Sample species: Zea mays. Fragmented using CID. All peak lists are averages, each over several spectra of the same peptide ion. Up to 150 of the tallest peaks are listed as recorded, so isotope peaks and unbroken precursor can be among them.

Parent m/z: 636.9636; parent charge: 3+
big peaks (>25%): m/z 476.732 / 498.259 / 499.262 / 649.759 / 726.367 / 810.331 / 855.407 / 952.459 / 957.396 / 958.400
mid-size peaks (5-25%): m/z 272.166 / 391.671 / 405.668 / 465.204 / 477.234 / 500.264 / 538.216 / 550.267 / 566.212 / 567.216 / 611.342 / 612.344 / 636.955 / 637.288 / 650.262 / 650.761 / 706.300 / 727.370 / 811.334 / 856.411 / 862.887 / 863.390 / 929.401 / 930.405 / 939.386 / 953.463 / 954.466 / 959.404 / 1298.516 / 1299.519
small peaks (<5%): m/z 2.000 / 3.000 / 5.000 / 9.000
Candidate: SPDEHPFFPEDLPEPR
Confidence: 99%
Calculated monoisotopic mass: 1907.8690 Da; Bond coverage: 9 of 15; Protein match: Chorismate mutase 1, chloroplastic (CM1, B4FNK8); Taxon: Zea mays; Order not fixed by the main ion series: S1-P2, D3-H5, P6-F7, P13-E14, P15-R16
Ion assignments: [(272.166, "y2"), (405.668, "b7++"), (476.732, "y8++"), (477.234, "y8++ isotope"), (498.259, "y4"), (499.262, "y4 isotope"), (500.264, "y4 2nd isotope"), (538.216, "a5"), (550.267, "y9++"), (566.212, "b5"), (567.216, "b5 isotope"), (611.342, "y5"), (612.344, "y5 isotope"), (636.955, "precursor+++"), (637.288, "precursor+++ isotope"), (649.759, "b11++"), (650.262, "b11++ isotope"), (650.761, "b11++ 2nd isotope"), (706.300, "b12++"), (726.367, "y6"), (727.370, "y6 isotope"), (810.331, "b7"), (811.334, "b7 isotope"), (855.407, "y7"), (856.411, "y7 isotope"), (862.887, "y14++"), (863.390, "y14++ isotope"), (929.401, "a8"), (930.405, "a8 isotope"), (939.386, "b8-H2O"), (952.459, "y8"), (953.463, "y8 isotope"), (954.466, "y8 2nd isotope"), (957.396, "b8"), (958.400, "b8 isotope"), (959.404, "b8 2nd isotope"), (1298.516, "b11"), (1299.519, "b11 isotope")]